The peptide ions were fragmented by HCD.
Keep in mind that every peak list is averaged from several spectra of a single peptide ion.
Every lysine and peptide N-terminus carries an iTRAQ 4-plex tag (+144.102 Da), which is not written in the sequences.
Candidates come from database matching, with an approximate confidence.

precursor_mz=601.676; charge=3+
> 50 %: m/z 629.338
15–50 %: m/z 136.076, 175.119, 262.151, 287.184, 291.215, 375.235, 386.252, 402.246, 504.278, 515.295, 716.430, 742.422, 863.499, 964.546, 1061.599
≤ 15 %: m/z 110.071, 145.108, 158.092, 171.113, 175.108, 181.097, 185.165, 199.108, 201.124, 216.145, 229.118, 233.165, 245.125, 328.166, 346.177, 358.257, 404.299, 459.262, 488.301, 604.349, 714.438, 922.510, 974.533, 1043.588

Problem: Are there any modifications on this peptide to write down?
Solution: No modification to report.

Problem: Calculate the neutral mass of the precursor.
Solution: 1802.006 Da; that is (m/z − 1.00728) times 3.

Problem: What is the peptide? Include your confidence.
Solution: AAVENLPTFLVELSR, 0.99

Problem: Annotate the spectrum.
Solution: 145.108 = whole tag, 158.092 = y1-NH3, 171.113 = internal AV, 175.119 = y1, 181.097 = internal PT-H2O, 199.108 = internal PT, 201.124 = internal LS, 216.145 = b1, 229.118 = internal VE, 245.125 = y2-NH3, 262.151 = y2, 287.184 = b2, 328.166 = internal PTF-H2O, 346.177 = internal PTF, 358.257 = a3, 375.235 = y3, 386.252 = b3, 459.262 = internal LPTF, 504.278 = y4, 515.295 = b4, 629.338 = b5, 716.430 = y6, 742.422 = b6, 863.499 = y7, 922.510 = b8-H2O, 964.546 = y8, 1043.588 = y9-H2O, 1061.599 = y9

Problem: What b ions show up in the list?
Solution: b1, b2, b3, b4, b5 and b6.

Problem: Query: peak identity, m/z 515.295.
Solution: The ion observed at m/z 515.295 is b4. It represents the first 4 residues (AAVE), charge 1+.